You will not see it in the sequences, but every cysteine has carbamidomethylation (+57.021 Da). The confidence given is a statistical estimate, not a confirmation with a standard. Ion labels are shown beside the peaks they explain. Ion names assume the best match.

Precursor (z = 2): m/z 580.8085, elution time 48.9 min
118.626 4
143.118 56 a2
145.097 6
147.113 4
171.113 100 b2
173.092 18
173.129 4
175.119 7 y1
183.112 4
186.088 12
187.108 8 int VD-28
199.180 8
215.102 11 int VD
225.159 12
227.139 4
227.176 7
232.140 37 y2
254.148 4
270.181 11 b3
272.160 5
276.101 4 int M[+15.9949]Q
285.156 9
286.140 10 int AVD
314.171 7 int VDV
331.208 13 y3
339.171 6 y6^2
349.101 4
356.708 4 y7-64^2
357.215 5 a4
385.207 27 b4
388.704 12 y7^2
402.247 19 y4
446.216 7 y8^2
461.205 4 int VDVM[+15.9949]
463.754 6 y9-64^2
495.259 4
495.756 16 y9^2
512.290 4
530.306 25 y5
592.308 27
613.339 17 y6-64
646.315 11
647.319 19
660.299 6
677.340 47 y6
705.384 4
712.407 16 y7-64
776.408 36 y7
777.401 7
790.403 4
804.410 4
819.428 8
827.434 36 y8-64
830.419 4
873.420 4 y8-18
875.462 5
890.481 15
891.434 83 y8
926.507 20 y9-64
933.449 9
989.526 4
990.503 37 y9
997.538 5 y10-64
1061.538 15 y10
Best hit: VAVDVM[+15.9949]QAVGR, 0.99
Modified residues: oxidation on M6 | Monoisotopic mass: 1159.6019 Da | Mass error: +0.4 ppm | Intensity explained: 75% | Bond coverage: 10 of 10 | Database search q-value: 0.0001 | Precursor neutral mass: 1159.602 Da | Residues whose order the peaks leave open: none

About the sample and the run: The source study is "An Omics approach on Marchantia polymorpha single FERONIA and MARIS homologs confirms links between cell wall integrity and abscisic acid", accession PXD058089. The sample was prepared from Marchantia polymorpha. Recorded for this sample: run type: fraction series; material: thallus with rhizoids; pooled conditions: Tak-1, Tak-2, Mpfer-1, Mpmri-1; extract: strong cation exchange fractionation; fraction: SCX fraction 5. Digest: trypsin. Recorded with HCD fragmentation (instrument: Q Exactive Plus).